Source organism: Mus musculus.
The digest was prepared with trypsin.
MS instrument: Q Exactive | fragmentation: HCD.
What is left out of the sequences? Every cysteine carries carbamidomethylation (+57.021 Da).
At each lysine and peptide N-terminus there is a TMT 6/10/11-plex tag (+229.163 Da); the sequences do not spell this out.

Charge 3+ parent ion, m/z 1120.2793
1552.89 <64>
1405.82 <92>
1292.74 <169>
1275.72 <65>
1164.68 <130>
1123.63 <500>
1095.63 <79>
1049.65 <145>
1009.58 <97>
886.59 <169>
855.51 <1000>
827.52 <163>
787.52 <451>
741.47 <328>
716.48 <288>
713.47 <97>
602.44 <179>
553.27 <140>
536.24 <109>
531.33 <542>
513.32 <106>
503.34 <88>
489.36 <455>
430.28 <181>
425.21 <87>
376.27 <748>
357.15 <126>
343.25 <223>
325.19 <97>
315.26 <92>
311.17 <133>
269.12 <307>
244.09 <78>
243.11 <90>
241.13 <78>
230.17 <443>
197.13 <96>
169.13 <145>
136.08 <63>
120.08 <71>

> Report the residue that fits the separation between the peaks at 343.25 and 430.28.
Measured gap 87.03 versus residue mass 87.03: a match to serine (S).

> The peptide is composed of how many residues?
26 residues long.

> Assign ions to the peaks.
b6+ at 855.51, y1+ at 376.27, b3+ at 531.33, b9+ at 1123.63, y2+ at 489.36, y5+ at 787.52, tag ion at 230.17, b5+ at 741.47, internal NPG at 269.12, y4+ at 716.48, b1+ at 343.25, b2+ at 430.28, y3+ at 602.44, y9+ at 1292.74, y6+ at 886.59, a6+ at 827.52, internal PV-CO at 169.13, y7+ at 1049.65, internal PVNNQ at 553.27, internal NPV at 311.17, y8+ at 1164.68, internal NNQ at 357.15, b3-H2O+ at 513.32, internal PLN at 325.19, a5+ at 713.47, b8+ at 1009.58, internal PV at 197.13, y10+ at 1405.82, a1+ at 315.26, internal NQ at 243.11, a3+ at 503.34, internal NPVN at 425.21, a9+ at 1095.63, internal QD at 244.09, immonium F at 120.08, y9-NH3+ at 1275.72, y11+ at 1552.89, immonium Y at 136.08

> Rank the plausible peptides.
ISTPLNPGNPVNNQMFIQDYVANLLK, probability 99%